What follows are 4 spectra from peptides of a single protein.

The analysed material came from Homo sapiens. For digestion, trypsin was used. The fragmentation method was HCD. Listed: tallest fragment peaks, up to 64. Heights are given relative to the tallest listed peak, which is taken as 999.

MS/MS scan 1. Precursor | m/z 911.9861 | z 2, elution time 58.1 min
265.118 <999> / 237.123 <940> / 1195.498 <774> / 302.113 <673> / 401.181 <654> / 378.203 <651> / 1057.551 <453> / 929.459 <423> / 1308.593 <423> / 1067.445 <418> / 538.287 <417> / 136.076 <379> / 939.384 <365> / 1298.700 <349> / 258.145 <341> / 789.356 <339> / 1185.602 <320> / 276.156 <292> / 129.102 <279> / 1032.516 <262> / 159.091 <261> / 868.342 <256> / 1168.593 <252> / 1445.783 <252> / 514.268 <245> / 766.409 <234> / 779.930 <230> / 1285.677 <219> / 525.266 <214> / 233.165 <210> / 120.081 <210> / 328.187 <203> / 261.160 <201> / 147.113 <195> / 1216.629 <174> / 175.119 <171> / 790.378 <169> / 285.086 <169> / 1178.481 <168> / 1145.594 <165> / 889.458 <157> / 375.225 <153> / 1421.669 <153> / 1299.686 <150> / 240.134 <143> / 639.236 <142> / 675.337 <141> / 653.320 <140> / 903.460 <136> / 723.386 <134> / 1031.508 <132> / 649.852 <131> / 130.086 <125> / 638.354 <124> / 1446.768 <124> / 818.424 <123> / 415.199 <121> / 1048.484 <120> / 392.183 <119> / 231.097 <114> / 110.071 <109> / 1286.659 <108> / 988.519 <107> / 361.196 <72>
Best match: TYLFLQKYLDYVEK
Match confidence: 0.99
Other contenders: -
Assignments: immonium F at 120.081, y1-H2O at 129.102, y1-NH3 at 130.086, immonium Y at 136.076, y1 at 147.113, internal-LF-CO at 233.165, a2 at 237.123, y2-H2O at 258.145, internal-LF at 261.160, b2 at 265.118, y2 at 276.156, y3 at 375.225, b3 at 378.203, internal-YLD at 392.183, b4 at 525.266, y4 at 538.287, b5 at 638.354, y10++ at 649.852, y5 at 653.320, y11++ at 723.386, b6 at 766.409, y12++ at 779.930, precursor-NH3++ at 903.460, y7 at 929.459, y9-NH3 at 1168.593, y9 at 1185.602, b10 at 1285.677, y10 at 1298.700, y11 at 1445.783

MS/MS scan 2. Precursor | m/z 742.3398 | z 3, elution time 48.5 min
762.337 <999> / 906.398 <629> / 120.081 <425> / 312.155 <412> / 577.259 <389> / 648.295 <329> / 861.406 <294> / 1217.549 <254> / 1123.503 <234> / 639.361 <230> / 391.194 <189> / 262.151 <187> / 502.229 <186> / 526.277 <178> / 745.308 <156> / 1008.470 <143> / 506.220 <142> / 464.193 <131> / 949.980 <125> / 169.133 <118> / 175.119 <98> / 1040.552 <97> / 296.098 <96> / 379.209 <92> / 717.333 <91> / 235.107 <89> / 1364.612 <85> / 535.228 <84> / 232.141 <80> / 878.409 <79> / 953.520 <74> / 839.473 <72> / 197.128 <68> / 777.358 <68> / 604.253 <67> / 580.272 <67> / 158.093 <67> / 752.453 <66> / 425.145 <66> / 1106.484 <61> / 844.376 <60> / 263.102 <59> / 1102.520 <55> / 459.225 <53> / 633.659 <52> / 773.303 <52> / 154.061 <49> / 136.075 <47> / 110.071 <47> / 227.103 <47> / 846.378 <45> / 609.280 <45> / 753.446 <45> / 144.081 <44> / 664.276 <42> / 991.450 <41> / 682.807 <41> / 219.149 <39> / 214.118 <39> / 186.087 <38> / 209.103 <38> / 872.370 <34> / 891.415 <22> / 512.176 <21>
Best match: (ac)-YYHASLEPVDFVNAADESR
Match confidence: 0.90
Other contenders: -
Assignments: immonium H at 110.071, immonium F at 120.081, immonium Y at 136.075, y1-NH3 at 158.093, internal-PV-CO at 169.133, y1 at 175.119, internal-NA at 186.087, internal-PV at 197.128, internal-HA at 209.103, internal-VN at 214.118, internal-EP at 227.103, internal-DF-CO at 235.107, y2 at 262.151, internal-DF at 263.102, internal-PVD at 312.155, y3 at 391.194, internal-PVDF at 459.225, b8++ at 502.229, y4 at 506.220, y5 at 577.259, b10++ at 609.280, y6 at 648.295, b5 at 664.276, b11++ at 682.807, y7-NH3 at 745.308, y7 at 762.337, b6 at 777.358, y8-NH3 at 844.376, y8 at 861.406, a7 at 878.409, b7 at 906.398, y9-NH3 at 991.450, y9 at 1008.470, b9 at 1102.520, y10-NH3 at 1106.484, y10 at 1123.503, b10 at 1217.549, b11 at 1364.612

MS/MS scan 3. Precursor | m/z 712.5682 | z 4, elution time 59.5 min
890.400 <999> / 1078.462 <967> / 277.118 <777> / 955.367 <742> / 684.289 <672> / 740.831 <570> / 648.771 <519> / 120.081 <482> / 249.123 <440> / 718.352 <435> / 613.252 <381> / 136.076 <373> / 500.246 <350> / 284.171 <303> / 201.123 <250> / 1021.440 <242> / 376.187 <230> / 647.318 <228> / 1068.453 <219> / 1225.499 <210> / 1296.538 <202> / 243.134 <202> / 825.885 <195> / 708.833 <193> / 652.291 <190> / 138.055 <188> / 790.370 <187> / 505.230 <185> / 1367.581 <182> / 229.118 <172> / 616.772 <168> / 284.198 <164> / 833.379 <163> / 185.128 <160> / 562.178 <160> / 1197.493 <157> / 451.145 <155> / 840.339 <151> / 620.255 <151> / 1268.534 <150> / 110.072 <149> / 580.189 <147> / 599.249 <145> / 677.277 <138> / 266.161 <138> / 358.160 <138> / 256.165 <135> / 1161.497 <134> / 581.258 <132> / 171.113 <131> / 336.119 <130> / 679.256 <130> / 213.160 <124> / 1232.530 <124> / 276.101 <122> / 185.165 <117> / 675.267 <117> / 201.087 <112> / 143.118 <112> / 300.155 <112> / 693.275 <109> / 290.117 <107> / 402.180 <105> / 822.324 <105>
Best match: FEVEDGYDLEAVLAAM(ox)GMGDAFSEHK
Match confidence: 0.99
Other contenders: -
Assignments: immonium H at 110.072, immonium F at 120.081, immonium Y at 136.076, internal-AV-CO at 143.118, internal-AV at 171.113, internal-LA at 185.128, internal-VL-CO at 185.165, internal-EA at 201.087, internal-EV-CO at 201.123, internal-VL at 213.160, internal-EV at 229.118, internal-LE at 243.134, a2 at 249.123, internal-LAA at 256.165, y2-H2O at 266.161, internal-AM(ox)G at 276.101, b2 at 277.118, y2 at 284.171, internal-AVL at 284.198, internal-AAM(ox) at 290.117, internal-EAV at 300.155, internal-DGY at 336.119, internal-EVE at 358.160, b3 at 376.187, internal-DGYD at 451.145, y4 at 500.246, b4 at 505.230, y11++ at 613.252, y12-CH4SO++ at 616.772, b5 at 620.255, y5 at 647.318, y12++ at 648.771, y13-CH4SO++ at 652.291, b6 at 677.277, y13++ at 684.289, y14-CH4SO++ at 708.833, y6 at 718.352, y14++ at 740.831, y15++ at 790.370, b7-H2O at 822.324, y16++ at 825.885, y7 at 833.379, b7 at 840.339, y8 at 890.400, b8 at 955.367, y9 at 1021.440, b9 at 1068.453, y10 at 1078.462, y11-CH4SO at 1161.497, b10 at 1197.493, y11 at 1225.499, y12-CH4SO at 1232.530, b11 at 1268.534, y12 at 1296.538

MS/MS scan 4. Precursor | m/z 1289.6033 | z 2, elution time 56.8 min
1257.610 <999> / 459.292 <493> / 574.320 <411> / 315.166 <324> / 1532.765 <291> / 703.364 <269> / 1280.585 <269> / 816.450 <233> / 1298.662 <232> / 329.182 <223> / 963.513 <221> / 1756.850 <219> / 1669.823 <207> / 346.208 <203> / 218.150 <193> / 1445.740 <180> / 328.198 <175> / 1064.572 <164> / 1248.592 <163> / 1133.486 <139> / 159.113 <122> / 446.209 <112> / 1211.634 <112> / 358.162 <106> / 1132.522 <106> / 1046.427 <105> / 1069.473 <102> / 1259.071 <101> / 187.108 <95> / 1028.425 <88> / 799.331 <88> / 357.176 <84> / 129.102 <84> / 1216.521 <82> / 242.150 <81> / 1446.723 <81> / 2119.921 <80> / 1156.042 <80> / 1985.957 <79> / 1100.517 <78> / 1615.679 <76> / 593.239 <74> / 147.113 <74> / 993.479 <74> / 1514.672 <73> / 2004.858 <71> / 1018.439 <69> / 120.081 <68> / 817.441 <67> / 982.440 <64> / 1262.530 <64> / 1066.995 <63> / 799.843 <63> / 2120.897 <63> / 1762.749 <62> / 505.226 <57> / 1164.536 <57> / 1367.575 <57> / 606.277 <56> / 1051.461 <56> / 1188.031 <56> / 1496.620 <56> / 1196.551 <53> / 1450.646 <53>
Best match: SVQMM(ox)TQSHSFSFTFLEDLQAK
Match confidence: 0.98
Other contenders: -
Assignments: immonium F at 120.081, y1-H2O at 129.102, y1 at 147.113, a2 at 159.113, b2 at 187.108, y2 at 218.150, internal-LQ at 242.150, b3 at 315.166, y3-H2O at 328.198, y3-NH3 at 329.182, y3 at 346.208, internal-DLQ at 357.176, internal-LED at 358.162, b4 at 446.209, y4 at 459.292, internal-FLED at 505.226, y5 at 574.320, b5 at 593.239, y6 at 703.364, b14-H2O++ at 799.331, b14-NH3++ at 799.843, y7 at 816.450, y8 at 963.513, b9-CH4SO at 982.440, y17++ at 993.479, a9 at 1018.439, b9-H2O at 1028.425, b9 at 1046.427, b18-H2O++ at 1051.461, y9 at 1064.572, y18++ at 1066.995, b10-CH4SO at 1069.473, y19-CH4SO++ at 1100.517, y19++ at 1132.522, b10 at 1133.486, y20-NH3++ at 1188.031, y20++ at 1196.551, y10 at 1211.634, precursor-CH4SO++ at 1257.610, b11-H2O at 1262.530, precursor-H2O++ at 1280.585, y11 at 1298.662, b12 at 1367.575, y12 at 1445.740, b13-CH4SO at 1450.646, b13-H2O at 1496.620, y13 at 1532.765, b14 at 1615.679, y14 at 1669.823, y15 at 1756.850, b15 at 1762.749, y17 at 1985.957, b17 at 2004.858, b18 at 2119.921

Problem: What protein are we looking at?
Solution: Serpin B13 (SERPINB13, Q9UIV8).

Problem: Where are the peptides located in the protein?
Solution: TYLFLQKYLDYVEK (113-126), YYHASLEPVDFVNAADESR (127-145), SVQMMTQSHSFSFTFLEDLQAK (210-231), FEVEDGYDLEAVLAAMGMGDAFSEHK (288-313).

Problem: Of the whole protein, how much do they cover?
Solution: 81 of its 391 residues (21%).